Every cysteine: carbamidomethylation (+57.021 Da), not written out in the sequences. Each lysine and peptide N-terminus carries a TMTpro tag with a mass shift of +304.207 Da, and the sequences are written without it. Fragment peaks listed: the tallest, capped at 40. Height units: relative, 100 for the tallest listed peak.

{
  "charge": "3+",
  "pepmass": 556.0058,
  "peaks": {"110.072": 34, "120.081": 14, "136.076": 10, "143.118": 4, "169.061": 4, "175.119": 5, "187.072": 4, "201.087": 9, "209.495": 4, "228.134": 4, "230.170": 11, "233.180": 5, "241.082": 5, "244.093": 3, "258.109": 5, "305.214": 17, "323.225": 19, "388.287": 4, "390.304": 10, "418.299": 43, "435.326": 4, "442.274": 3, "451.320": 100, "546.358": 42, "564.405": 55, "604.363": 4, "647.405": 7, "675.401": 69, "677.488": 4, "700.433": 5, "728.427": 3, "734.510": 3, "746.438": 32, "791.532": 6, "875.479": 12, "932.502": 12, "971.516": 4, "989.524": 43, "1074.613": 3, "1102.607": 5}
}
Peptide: IQEAEGGLIK (99%)
Theoretical neutral mass: 1664.9958 Da | Share of listed intensity explained: 79% | Bond coverage: 9 of 9 | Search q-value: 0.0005 | Protein: Titin (TTN, Q8WZ42) | Residues: 4276-4285 | Species: Homo sapiens
Fragment ions: 169.06: internal-EG-H2O, 187.07: internal-EG, 201.09: internal-EA, 228.13: internal-GGL, 244.09: internal-EGG, 258.11: internal-QE, 305.21: tag ion, 390.30: a1, 418.30: b1, 451.32: y1, 546.36: b2, 564.41: y2, 647.41: a3, 675.40: b3, 677.49: y3, 728.43: b4-H2O, 734.51: y4, 746.44: b4, 791.53: y5, 875.48: b5, 932.50: b6, 971.52: b7-H2O, 989.52: b7, 1074.61: a8, 1102.61: b8

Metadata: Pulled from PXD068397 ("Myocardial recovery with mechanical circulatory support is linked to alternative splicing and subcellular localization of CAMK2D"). Species sampled: Homo sapiens. Peptides were produced with trypsin as the protease. The peptides were measured on Q Exactive HF-X. The software merged each recognised isotope cluster into one peak at charge 1.